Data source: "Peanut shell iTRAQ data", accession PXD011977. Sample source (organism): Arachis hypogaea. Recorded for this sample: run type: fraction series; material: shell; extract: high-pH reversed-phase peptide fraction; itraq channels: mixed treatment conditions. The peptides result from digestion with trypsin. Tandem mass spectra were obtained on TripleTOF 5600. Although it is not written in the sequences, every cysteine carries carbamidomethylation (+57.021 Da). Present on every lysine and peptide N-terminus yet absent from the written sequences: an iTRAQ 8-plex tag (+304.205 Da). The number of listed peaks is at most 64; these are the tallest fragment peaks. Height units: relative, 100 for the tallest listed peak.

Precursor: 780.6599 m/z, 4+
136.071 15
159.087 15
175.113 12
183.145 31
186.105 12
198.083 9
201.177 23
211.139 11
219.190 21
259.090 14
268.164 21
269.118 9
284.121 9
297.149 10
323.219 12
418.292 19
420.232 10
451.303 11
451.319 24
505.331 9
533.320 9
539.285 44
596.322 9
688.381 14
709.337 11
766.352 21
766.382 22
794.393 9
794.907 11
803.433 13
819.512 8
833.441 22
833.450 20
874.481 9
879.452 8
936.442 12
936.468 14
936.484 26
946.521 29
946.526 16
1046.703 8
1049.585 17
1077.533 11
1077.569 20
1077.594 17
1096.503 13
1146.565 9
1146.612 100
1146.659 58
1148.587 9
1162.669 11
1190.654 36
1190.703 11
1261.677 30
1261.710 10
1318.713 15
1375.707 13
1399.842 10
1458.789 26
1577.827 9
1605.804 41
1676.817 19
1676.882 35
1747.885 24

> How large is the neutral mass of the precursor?
3118.610 Da, the result of (m/z minus 1.00728) times 4.

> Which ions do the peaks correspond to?
* 709.337 = y6
* 766.352 = y7
* 879.452 = y8
* 936.468 = y9
* 1146.612 = y11
* 833.441 = b5
* 946.526 = b6
* 1077.569 = b7
* 539.285 = b7^2
* 1190.654 = b8
* 1261.677 = b9
* 1318.713 = b10
* 1375.707 = b11
* 688.381 = b11^2
* 1605.804 = b13
* 1676.882 = b14
* 1747.885 = b15
* 1458.789 = b12-H2O
* 794.393 = b13-H2O^2
* 794.907 = b13-NH3^2
* 1577.827 = a13
* 268.164 = int(PIG)

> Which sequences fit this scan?
RGEADLMIAGGTEAAIIPIGLGGFVACR
P(correct): 99%

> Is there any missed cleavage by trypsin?
Yes, 1; the enzyme did not cut after R1.

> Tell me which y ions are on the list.
y6, y7, y8, y9 and y11.

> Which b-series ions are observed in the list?
b5, b6, b7, b8, b9, b10, b11, b13, b14 and b15.

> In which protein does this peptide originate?
3-oxoacyl-[acyl-carrier-protein] synthase I, chloroplastic (Ahy_A03g010415, A0A445DMI3), residues 237 to 264; the same sequence is also encoded elsewhere (other genes: 3).